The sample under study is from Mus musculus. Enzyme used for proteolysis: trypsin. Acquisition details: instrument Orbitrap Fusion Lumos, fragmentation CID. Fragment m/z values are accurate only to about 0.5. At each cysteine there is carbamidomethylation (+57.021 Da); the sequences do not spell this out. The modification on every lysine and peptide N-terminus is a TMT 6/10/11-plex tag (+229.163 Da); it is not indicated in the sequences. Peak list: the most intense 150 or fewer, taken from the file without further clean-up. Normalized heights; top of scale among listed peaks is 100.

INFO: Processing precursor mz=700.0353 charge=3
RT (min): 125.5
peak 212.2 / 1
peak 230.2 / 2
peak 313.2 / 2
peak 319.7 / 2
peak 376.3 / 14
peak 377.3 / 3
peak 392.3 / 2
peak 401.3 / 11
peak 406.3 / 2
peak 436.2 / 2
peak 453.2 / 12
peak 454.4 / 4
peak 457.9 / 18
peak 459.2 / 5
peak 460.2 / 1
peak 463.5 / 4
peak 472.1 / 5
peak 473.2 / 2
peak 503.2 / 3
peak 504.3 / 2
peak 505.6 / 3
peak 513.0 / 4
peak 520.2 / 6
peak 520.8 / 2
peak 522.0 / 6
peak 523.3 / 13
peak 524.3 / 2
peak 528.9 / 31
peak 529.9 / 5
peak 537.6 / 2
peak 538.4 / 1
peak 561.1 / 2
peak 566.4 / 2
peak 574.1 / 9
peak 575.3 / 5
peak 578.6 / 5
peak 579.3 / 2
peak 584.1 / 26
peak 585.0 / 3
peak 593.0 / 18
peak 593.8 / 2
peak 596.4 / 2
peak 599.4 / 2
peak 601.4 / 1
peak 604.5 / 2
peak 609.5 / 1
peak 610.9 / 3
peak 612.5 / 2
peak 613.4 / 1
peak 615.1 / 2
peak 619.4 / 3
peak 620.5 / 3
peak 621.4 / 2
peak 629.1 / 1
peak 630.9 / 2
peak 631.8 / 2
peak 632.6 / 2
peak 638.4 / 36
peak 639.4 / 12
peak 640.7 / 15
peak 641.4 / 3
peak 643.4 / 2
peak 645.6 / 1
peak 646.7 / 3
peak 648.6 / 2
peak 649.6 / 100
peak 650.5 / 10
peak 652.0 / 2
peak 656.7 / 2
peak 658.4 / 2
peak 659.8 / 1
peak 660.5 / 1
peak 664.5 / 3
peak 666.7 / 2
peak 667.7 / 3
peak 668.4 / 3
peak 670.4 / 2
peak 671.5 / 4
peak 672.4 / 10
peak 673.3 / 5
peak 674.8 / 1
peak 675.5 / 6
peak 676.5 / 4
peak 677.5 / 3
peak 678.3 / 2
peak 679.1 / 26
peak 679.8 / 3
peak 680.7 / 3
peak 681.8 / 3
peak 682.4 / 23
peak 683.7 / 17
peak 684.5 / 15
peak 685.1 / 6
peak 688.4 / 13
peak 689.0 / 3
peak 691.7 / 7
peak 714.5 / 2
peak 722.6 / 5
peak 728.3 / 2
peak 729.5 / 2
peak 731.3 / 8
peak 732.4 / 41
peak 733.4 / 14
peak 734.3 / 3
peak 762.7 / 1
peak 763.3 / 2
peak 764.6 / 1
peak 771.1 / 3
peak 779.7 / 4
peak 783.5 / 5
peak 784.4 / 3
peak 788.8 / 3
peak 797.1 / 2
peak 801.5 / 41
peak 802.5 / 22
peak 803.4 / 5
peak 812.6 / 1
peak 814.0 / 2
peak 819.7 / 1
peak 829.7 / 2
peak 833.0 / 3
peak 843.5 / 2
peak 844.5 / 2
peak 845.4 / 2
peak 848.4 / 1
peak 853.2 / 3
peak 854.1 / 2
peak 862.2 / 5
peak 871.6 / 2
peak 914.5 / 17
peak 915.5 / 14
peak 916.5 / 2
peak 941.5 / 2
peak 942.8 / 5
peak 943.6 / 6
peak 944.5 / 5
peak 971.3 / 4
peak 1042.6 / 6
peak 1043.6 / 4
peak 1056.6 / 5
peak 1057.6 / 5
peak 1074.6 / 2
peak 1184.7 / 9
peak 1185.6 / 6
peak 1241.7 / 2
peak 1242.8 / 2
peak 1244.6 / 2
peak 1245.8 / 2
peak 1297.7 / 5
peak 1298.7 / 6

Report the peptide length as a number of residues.
15 amino acid residues.

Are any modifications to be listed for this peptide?
Yes, report oxidation on M14.

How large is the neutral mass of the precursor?
Take the m/z, subtract 1.00728, multiply what remains by 3, and you get 2097.084 Da.

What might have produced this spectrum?
#1 DGTAGTPNLQLYDM[+15.9949]K (99%)

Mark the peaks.
376.3 [y1 +K] | 523.3 [y2 +M[+15.9949]] | 638.4 [y3 +D] | 801.5 [y4 +Y] | 401.3 [y4^2+] | 914.5 [y5 +L] | 457.9 [y5^2+] | 1042.6 [y6 +Q] | 683.7 [y9^2+ +PNL] | 503.2 [b3 +DGT] | 732.4 [b6 +AGT] | 1056.6 [b9 +PNL] | 528.9 [b9^2+] | 1184.7 [b10 +Q] | 593.0 [b10^2+] | 1297.7 [b11 +L] | 649.6 [b11^2+] | 731.3 [b12^2+ +Y] | 584.1 [b10-H2O^2+] | 377.3 [y1 M+1] | 524.3 [y2 M+1] | 639.4 [y3 M+1] | 733.4 [b6 M+1] | 802.5 [y4 M+1] | 1043.6 [y6 M+1] | 1185.6 [b10 M+1]